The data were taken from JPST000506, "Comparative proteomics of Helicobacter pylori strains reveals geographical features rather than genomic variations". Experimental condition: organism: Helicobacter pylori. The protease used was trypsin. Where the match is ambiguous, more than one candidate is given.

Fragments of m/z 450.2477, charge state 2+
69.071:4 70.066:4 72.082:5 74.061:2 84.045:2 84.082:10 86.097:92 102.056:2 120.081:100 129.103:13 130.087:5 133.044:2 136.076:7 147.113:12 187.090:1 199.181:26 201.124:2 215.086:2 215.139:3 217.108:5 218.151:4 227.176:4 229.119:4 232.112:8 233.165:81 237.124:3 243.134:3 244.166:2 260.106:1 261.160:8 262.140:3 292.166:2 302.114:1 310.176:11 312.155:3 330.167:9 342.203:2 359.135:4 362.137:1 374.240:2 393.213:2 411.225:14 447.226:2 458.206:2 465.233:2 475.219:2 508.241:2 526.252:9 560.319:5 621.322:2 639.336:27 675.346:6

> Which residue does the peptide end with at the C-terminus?
Lysine (K)

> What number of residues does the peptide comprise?
Its length is 7 residues.

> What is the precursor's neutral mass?
Result 898.481 Da; calc: (m/z − 1.00728) × 2.

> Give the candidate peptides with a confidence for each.
FILDTYK
How sure: confident, 99%

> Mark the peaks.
{"y1": 147.113, "y2": 310.176, "y3": 411.225, "y4": 526.252, "y5": 639.336, "b2": 261.160, "y1-18": 129.103, "y1-17": 130.087, "y2-18": 292.166, "y3-18": 393.213, "y4-18": 508.241, "y5-18": 621.322, "a2": 233.165, "IL-28 internal": 199.181, "LD-28 internal": 201.124, "IL internal": 227.176, "LD internal": 229.119, "LDT-18 internal": 312.155, "LDT internal": 330.167, "ILD internal": 342.203, "imm T": 74.061, "imm K-17": 84.082, "imm L/I": 86.097, "imm F": 120.081, "imm Y": 136.076}

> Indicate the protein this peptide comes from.
Lipoprotein (C2842_08120, A0AAC8N3Q8, Helicobacter pylori), residues 258 to 264 (not unique: other genes encoding it, 32).

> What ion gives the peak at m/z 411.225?
m/z 411.225 corresponds to y3, i.e. the last 3 residues (TYK), charge 1+.